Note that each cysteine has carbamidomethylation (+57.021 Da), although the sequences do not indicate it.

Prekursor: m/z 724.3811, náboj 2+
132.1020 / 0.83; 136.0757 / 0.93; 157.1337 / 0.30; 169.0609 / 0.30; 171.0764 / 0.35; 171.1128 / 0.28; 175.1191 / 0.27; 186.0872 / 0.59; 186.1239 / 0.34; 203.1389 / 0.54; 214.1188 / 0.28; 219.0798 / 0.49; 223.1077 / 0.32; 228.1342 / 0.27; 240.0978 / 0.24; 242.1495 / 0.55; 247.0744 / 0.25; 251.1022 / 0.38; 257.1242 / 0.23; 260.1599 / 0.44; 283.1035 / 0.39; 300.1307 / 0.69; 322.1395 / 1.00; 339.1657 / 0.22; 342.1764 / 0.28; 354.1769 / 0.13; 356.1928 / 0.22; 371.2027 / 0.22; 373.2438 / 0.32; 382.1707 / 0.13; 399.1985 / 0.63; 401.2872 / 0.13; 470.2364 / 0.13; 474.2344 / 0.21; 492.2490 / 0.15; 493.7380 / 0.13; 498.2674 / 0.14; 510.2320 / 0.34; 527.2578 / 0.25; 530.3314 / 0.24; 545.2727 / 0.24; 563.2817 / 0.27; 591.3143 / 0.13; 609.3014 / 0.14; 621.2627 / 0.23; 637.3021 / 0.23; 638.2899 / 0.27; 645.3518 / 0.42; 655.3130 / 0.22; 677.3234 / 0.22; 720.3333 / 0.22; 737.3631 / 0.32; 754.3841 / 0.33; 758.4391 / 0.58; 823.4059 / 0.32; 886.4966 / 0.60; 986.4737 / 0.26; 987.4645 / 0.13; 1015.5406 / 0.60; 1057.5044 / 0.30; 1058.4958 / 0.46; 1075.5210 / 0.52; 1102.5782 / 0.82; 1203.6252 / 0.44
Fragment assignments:
132.10  y1
203.14  y2
260.16  y3
373.24  y4
186.09  b2
300.13  b3
399.20  b4
527.26  b5
655.31  b6
754.38  b7
1075.52  b10
242.15  y3-H2O
169.06  b2-NH3
283.10  b3-NH3
382.17  b4-NH3
510.23  b5-NH3
637.30  b6-H2O
638.29  b6-NH3
737.36  b7-NH3
823.41  b8-H2O
986.47  b9-H2O
1057.50  b10-H2O
1058.50  b10-NH3
371.20  a4
171.11  internal IG
186.12  internal NV-CO
214.12  internal NV
223.11  internal SY-CO
228.13  internal VQ
251.10  internal SY
257.12  internal QQ
322.14  internal SYA
342.18  internal QNV
356.19  internal VQQ
470.24  internal QNVQ
136.08  Imm-Y
Rank 1: GQNVQQVSYAIGAL
How sure: 0.99
Modifications: none
Molecular formula: C63H102N18O21
Share of listed intensity explained: 63%
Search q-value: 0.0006
Neutral mass: 1446.748 Da

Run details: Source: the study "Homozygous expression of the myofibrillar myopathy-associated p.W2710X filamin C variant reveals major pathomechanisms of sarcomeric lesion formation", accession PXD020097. The sample was sourced from Mus musculus. Experimental condition: material: soleus muscle fiber sarcoplasm, laser-microdissected; extract: tryptic digest. Digestion enzyme: trypsin. The data come from Q Exactive.